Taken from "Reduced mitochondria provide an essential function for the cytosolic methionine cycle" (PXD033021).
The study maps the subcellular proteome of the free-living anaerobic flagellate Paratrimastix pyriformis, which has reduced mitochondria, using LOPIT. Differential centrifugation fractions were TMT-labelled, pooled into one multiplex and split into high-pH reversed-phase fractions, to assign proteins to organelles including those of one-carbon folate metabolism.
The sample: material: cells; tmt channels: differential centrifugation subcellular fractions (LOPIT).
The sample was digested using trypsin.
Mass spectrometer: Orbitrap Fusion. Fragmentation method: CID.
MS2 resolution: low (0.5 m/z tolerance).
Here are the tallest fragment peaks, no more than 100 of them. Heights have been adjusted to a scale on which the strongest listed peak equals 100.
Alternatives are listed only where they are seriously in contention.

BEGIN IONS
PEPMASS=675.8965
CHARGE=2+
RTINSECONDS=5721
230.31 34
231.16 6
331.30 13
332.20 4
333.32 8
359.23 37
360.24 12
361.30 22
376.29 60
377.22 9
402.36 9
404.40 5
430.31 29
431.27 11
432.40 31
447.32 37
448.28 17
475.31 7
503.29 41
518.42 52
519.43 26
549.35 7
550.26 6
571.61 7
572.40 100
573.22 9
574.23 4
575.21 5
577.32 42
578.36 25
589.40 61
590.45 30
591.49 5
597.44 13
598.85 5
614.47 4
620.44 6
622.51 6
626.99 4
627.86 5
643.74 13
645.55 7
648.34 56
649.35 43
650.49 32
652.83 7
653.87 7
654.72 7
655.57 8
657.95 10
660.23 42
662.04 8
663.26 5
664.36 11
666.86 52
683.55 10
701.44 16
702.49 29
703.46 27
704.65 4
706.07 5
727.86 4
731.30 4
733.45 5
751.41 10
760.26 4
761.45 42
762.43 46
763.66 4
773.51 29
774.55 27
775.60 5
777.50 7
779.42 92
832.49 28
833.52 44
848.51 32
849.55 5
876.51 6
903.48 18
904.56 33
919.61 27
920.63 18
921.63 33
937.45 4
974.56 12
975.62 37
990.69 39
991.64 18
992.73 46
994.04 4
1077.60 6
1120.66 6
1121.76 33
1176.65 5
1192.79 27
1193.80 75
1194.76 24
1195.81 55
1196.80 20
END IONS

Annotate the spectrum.
376.29 = y1 +K[+229.1629]; 572.40 = y3 +PV; 701.44 = y4 +E; 848.51 = y5 +F; 919.61 = y6 +A; 990.69 = y7 +A; 361.30 = b1 +[+229.1629]-M; 432.40 = b2 +A; 503.29 = b3 +A; 779.42 = b5 +FE; 876.51 = b6 +P; 975.62 = b7 +V; 683.55 = y4-H2O; 761.45 = b5-H2O; 333.32 = a1; 404.40 = a2; 751.41 = a5; 666.86 = precursor-H2O++; 377.22 = y1 iso1; 573.22 = y3 iso1; 849.55 = y5 iso1; 920.63 = y6 iso1; 991.64 = y7 iso1

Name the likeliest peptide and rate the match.
[+229.1629]-MAAFEPVK[+229.1629]
Probability correct: 99%
Next best: n/a

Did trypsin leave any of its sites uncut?
Count: 0.

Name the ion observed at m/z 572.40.
That peak, m/z 572.40, is y3: the last 3 residues (PVK), charge 1+.

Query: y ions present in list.
y1, y3, y4, y5, y6 and y7.

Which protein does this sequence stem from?
phosphoenolpyruvate carboxykinase (GTP) (PAPYR_1883, A0ABQ8UUK3), residues 306 to 313.